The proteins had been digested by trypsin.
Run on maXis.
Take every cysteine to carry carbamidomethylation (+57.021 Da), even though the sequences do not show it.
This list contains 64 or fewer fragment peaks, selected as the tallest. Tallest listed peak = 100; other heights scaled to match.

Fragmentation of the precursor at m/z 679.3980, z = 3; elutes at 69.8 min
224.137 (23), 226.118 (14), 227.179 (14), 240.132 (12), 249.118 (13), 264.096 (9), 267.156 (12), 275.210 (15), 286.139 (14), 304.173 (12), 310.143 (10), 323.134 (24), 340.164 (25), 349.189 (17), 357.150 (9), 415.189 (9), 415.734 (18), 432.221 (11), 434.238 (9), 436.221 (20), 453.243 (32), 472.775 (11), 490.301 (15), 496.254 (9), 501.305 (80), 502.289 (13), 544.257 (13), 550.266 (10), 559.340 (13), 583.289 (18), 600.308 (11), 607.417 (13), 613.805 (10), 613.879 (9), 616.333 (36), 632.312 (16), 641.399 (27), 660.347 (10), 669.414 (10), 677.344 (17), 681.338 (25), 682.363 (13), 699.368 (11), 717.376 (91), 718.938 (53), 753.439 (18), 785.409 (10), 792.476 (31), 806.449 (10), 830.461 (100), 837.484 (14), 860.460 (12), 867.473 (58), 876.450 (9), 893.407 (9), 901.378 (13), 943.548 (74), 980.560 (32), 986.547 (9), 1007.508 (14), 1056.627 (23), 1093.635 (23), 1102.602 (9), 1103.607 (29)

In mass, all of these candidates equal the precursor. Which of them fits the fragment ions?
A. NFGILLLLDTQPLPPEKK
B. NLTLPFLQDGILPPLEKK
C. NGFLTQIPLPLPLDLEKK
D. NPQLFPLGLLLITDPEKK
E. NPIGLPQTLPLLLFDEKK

NPQLFPLGLLLITDPEKK, option D. Ion matches (b and y): 3 for A, 1 for B, 2 for C, 17 for D and 1 for E.

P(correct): 99%
Matched peaks: 830.461 (y7), 717.376 (y6), 501.305 (y4), 943.548 (y8), 867.473 (b8), 718.938 (y13++), 616.333 (y5), 980.560 (b9), 453.243 (b4), 792.476 (y14++), 340.164 (b3), 323.134 (b3-NH3), 1093.635 (b10), 1056.627 (y9), 436.221 (b4-NH3), 415.734 (y7++), 583.289 (b5-NH3), 275.210 (y2), 226.118 (int. PQ), 607.417 (int. PLGLLL), 699.368 (y6-H2O), 600.308 (b5), 613.879 (y11++)